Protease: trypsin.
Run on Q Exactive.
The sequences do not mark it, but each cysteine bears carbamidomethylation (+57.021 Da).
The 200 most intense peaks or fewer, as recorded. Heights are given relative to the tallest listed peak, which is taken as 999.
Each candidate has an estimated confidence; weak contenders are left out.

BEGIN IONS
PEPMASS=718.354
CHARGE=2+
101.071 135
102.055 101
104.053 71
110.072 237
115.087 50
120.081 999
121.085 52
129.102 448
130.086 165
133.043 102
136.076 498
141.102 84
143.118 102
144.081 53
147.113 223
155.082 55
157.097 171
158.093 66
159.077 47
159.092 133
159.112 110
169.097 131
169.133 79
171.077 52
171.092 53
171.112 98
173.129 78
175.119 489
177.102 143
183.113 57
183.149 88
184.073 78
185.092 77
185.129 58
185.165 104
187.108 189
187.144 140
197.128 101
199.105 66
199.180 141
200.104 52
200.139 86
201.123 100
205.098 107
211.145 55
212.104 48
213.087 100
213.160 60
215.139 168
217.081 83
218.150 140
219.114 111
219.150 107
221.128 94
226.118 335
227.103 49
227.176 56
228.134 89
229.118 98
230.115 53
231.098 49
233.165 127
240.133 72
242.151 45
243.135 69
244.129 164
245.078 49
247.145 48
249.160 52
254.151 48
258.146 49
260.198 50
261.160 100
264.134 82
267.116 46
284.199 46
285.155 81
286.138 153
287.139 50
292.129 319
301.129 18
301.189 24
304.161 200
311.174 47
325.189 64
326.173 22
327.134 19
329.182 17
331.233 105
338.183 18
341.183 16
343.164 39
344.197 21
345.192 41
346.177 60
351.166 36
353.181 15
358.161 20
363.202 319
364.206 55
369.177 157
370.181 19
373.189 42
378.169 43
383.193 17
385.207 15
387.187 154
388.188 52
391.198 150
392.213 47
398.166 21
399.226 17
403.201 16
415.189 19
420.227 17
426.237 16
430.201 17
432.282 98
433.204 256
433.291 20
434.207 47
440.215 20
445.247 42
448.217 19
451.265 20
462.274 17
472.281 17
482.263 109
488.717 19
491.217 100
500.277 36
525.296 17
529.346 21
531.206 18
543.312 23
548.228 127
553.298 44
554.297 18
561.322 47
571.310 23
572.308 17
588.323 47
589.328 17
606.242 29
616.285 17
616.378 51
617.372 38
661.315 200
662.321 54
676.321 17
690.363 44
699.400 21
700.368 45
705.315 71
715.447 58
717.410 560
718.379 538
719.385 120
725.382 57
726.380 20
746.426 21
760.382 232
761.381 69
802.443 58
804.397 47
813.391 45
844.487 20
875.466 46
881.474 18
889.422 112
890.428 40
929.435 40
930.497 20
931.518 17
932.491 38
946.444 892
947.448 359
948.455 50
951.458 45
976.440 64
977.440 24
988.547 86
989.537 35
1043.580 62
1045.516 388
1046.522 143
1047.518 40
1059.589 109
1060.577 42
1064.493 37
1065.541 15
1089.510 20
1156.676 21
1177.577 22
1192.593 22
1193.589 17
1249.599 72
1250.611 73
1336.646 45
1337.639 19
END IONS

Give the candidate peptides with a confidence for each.
VSGFVGEVLDEER (almost certain)

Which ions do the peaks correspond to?
120.081: immonium F
946.444: y8
175.119: y1
1045.516: y9
947.448: y8 M+1
226.118: b3-H2O
292.129: int(SGF)
363.202: a4
433.204: y3
760.382: y6
304.161: y2
661.315: y5
187.108: b2
244.129: b3
286.138: int(VGE)
391.198: b4
1046.522: y9 M+1
169.097: b2-H2O
548.228: y4
889.422: y7
159.112: a2
102.055: immonium E
1250.611: y11 M+1
1249.599: y11
761.381: y6 M+1
158.093: y1-NH3
364.206: a4 M+1
662.321: y5 M+1
121.085: immonium F M+1
287.139: int(VGE) M+1
948.455: y8 M+2
434.207: y3 M+1
1336.646: y12
373.189: b4-H2O
890.428: y7 M+1
1047.518: y9 M+2
1192.593: y10
358.161: int(LDE)
415.189: y3-H2O
1337.639: y12 M+1
531.206: y4-NH3
1193.589: y10 M+1
399.226: int(GEVL)
385.207: int(VGEV)